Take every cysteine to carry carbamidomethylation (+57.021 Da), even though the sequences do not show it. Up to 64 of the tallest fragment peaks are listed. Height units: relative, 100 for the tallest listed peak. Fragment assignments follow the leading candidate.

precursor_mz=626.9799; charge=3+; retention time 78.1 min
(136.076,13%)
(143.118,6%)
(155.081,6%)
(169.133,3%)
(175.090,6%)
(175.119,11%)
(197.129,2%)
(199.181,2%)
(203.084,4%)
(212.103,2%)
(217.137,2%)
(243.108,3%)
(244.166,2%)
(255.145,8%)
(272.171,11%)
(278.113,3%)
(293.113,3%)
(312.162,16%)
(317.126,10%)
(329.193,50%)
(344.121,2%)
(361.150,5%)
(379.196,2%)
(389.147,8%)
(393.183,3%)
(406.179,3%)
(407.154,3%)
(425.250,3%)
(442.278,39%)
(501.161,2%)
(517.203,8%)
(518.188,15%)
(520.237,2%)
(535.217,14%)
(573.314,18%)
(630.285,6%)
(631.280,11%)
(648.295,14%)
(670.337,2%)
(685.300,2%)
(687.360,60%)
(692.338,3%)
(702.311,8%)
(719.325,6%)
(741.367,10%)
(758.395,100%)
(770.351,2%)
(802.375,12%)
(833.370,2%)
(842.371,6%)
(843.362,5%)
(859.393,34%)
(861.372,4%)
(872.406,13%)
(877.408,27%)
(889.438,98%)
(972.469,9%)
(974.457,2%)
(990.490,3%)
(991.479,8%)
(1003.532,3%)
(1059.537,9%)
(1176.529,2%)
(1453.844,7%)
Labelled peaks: y7 758.395, y8 889.438, y6 687.360, y3 329.193, y4 442.278, b8-18 859.393, b8 877.408, y5 573.314, y3-17 312.162, b4-17 518.188, b4 535.217, b5 648.295, y8-17 872.406, Y immonium 136.076, b7-18 802.375, y1 175.119, y2 272.171, b5-17 631.280, y7-17 741.367, int(MAN) 317.126, y10 1059.537, b9-18 972.469, b6-17 702.311, b4-18 517.203, b3-17 389.147, y2-17 255.145, b5-18 630.285, b6 719.325, int(GP) 155.081, int(MA-28) 175.090, int(MA) 203.084, b9 990.490, int(NYE) 407.154, b2 243.108, y4-17 425.250, int(YE) 293.113, int(NY) 278.113, int(NYEI) 520.237, y6-17 670.337
Best hit: QNYEIATGIMANMLGPR
Match probability: 0.99
PTMs: none
Formula: C80H131N23O25S2
Calculated monoisotopic mass: 1877.9128 Da
Measured neutral mass: 1877.918 Da

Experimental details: The sample material stems from Sordaria macrospora. Sample details: strain: R19027 (wild type); genotype: wild type; genome: PRJNA391581; material: mycelium; time: 7 days; medium: BMM liquid medium; method: trypsin digestion, pH 8. Cleavage enzyme: trypsin.